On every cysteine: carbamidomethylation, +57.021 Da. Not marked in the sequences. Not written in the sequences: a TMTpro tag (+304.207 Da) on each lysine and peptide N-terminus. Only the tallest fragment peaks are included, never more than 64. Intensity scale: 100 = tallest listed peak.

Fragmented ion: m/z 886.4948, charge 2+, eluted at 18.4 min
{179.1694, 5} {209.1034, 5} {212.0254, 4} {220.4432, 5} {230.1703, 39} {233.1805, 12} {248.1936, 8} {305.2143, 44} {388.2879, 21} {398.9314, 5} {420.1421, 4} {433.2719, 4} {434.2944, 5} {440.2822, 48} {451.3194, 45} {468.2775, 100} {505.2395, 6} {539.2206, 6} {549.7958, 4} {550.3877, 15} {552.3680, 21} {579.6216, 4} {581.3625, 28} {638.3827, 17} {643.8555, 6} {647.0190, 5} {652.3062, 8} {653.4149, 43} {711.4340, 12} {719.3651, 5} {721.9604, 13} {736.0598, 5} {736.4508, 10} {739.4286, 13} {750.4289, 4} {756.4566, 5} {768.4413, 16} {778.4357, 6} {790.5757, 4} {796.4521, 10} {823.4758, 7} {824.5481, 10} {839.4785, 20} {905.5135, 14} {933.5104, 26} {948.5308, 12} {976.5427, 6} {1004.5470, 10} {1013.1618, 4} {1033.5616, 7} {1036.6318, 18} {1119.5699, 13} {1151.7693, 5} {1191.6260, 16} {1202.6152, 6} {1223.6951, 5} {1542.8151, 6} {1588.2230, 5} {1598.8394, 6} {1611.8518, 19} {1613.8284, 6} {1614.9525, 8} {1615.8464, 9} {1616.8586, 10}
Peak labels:
451.3194	y1
552.3680	y2
653.4149	y3
768.4413	y4
839.4785	y5
976.5427	y6
1033.5616	y7
1191.6260	y9
468.2775	b1
581.3625	b2
638.3827	b3
739.4286	b4
796.4521	b5
933.5104	b6
1004.5470	b7
1119.5699	b8
434.2944	y1-NH3
750.4289	y4-H2O
643.8555	y10-H2O^2
778.4357	b5-H2O
1202.6152	b9-H2O
440.2822	a1
711.4340	a4
905.5135	a6
209.1034	internal-HA
305.2143	cleaved tag
Putative peptide: YIGTGHADTTK (high)
Modified residues: only the fixed ones | Formula: C66[13C]14H128N16[15N]4O24 | Monoisotopic mass: 1770.9761 Da | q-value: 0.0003 | Observed mass: 1770.975 Da

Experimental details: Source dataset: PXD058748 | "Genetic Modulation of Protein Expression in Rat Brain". The analysed material came from Rattus norvegicus. Conditions of this sample: material: whole brain. The enzyme used for digestion was trypsin. Fragmentation was carried out by HCD, with Orbitrap Fusion as the instrument.